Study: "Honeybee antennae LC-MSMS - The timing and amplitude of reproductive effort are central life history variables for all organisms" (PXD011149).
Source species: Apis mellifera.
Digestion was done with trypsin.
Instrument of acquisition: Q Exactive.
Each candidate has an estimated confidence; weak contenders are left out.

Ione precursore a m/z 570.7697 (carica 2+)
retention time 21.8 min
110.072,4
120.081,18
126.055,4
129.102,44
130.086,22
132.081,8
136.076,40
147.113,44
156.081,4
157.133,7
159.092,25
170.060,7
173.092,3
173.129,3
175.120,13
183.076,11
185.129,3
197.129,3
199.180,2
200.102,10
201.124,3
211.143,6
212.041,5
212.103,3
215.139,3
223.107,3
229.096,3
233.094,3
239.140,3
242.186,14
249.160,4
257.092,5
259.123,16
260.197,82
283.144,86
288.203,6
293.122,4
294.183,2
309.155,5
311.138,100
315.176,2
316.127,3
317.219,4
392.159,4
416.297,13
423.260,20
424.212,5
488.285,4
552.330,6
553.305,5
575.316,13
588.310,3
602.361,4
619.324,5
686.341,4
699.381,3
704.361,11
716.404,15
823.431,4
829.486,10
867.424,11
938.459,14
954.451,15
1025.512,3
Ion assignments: y1 = 147.11, y2 = 260.20, y3 = 317.22, y5 = 488.29, y6 = 575.32, y7 = 704.36, y8 = 867.42, y9 = 954.45, y1-H2O = 129.10, y1-NH3 = 130.09, y2-H2O = 242.19, y7-H2O = 686.34, int(SGNG) = 316.13, immonium Y = 136.08, immonium W = 159.09
Peptide call: WSYESGNGIK - 0.99
Modified residues: none | Formula: C51H73N13O17 | Explained intensity: 42% | Bond coverage: 8 of 9 | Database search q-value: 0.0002 | From protein: Cuticular protein 22 precursor (CPR22, A0A7M6UHC9) | Location: 42-51 | Protein's organism: Apis mellifera | Observed mass: 1139.525 Da | Order not shown by the fragments: G6-N7